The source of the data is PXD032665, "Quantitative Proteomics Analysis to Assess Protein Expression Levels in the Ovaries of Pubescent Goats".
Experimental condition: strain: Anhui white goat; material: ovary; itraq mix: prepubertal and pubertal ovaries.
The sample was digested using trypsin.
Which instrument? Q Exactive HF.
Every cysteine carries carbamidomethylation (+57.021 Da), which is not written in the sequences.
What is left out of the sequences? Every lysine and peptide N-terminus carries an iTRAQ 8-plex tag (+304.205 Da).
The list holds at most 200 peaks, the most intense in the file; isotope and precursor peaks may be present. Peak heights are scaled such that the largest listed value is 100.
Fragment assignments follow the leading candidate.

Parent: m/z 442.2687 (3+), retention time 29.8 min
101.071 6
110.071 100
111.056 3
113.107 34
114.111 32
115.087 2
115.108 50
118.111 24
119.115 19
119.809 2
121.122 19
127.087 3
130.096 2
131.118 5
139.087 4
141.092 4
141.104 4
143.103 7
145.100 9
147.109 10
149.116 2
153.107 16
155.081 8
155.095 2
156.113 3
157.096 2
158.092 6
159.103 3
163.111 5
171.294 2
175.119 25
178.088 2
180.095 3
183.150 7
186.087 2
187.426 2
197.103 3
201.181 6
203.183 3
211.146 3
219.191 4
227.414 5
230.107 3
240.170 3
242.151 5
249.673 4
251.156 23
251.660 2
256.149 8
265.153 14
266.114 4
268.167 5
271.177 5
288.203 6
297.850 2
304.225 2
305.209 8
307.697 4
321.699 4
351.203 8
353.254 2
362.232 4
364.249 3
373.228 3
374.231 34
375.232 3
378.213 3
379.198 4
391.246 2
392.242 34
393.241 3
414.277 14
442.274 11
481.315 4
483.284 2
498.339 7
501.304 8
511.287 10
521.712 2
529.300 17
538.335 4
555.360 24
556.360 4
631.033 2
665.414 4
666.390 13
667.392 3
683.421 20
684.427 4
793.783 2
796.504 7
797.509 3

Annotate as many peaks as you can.
175.119 y1 +R | 288.203 y2 +L | 498.339 y4 +PI | 249.673 y4²⁺ | 555.360 y5 +G | 683.421 y6 +Q | 796.504 y7 +L | 392.242 b1 +S | 529.300 b2 +H | 265.153 b2²⁺ | 321.699 b3²⁺ +L | 158.092 y1-NH3 | 271.177 y2-NH3 | 481.315 y4-NH3 | 538.335 y5-NH3 | 666.390 y6-NH3 | 511.287 b2-H2O | 256.149 b2-H2O²⁺ | 364.249 a1 | 501.304 a2 | 442.274 parent³⁺ | 127.087 GP-CO internal | 155.081 GP internal | 183.150 PI-CO internal | 186.087 QG internal | 211.146 PI internal | 242.151 LQ internal | 268.167 GPI internal | 101.071 Imm-Q | 110.071 Imm-H | 113.107 tag reporter | 114.111 tag reporter | 115.108 tag reporter | 118.111 tag reporter | 119.115 tag reporter | 121.122 tag reporter | 393.241 b1 M+1 | 556.360 y5 M+1 | 667.392 y6-NH3 M+1 | 684.427 y6 M+1 | 797.509 y7 M+1

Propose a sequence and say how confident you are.
SHLQGPILR - firm, 99%

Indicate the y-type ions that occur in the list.
y1, y2, y4, y5, y6 and y7.